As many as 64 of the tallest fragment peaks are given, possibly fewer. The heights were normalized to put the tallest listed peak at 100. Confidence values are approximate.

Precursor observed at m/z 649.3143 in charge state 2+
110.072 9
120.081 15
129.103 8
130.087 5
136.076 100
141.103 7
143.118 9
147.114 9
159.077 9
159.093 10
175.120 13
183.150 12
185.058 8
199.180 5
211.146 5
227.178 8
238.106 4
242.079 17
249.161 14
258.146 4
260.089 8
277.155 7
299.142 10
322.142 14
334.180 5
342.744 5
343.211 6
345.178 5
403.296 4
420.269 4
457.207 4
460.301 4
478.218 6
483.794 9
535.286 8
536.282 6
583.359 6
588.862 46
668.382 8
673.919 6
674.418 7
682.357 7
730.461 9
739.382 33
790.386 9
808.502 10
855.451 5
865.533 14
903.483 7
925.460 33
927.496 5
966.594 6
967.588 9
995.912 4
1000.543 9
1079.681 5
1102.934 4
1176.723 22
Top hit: DSGLWGFSTATR [high, 99%]
Error: +3.2 ppm
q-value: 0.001
Taxon: Saccharomyces cerevisiae
Observed mass: 1296.614 Da
Order not fixed by the main ion series: D1-G3, S8-T11
Annotated peaks: 120.081 -> imm. F | 159.093 -> imm. W | 175.120 -> y1 | 185.058 -> b2-18 | 242.079 -> b3-18 | 258.146 -> internal-SGL | 260.089 -> b3 | 535.286 -> y5 | 682.357 -> y6 | 739.382 -> y7 | 925.460 -> y8
Likely also present: TGYYLGIPLTGPKPLPTR (3+, m/z 648.71): 159.077 -> b2 | 322.142 -> b3 | 583.359 -> y5 | 865.533 -> y8 | 1176.723 -> y11

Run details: The sample was taken from Saccharomyces cerevisiae. Cleaved with trypsin. Fragmentation by HCD.